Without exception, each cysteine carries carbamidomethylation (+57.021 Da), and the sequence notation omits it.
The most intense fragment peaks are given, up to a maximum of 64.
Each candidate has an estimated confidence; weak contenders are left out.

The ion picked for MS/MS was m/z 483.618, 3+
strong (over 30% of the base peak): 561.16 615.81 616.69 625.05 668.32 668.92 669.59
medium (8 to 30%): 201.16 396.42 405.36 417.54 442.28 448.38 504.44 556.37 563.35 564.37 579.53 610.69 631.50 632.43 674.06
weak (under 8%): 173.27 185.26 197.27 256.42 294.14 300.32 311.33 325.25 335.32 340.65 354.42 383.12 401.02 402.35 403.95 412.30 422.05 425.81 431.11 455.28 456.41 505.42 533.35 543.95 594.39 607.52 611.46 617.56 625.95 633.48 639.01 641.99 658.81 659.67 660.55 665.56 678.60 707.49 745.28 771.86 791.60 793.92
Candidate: ISQLESLVHSLSK[+8.0142] (near certain, 98%)
Modified residues: a heavy SILAC label on K13
Molecular formula: C57[13C]6H109N15[15N]2O21
Theoretical neutral mass: 1447.8126 Da
Intensity explained: 37%
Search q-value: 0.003
Protein: Midasin (Mdn1, A2ANY6)
Position in protein: 3292-3304
Species: Mus musculus
Fragment matches: 201.16 b2 | 396.42 y7^2 | 442.28 y4 or b4 | 504.44 y9^2 or b9^2 | 561.16 y10^2 | 579.53 y5 | 625.05 y11^2 | 668.32 y12^2 | 791.60 y7

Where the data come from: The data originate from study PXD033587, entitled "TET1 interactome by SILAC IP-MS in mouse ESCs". Derived from Mus musculus. Recorded for this sample: material: embryonic stem cells; silac mix: empty vector IP (light) vs Tet1 FLAG IP (heavy). The digesting enzyme was trypsin. The measurements used LTQ Orbitrap Velos as the mass spectrometer and CID for fragmentation. Expect fragment mass errors of up to 0.5 m/z.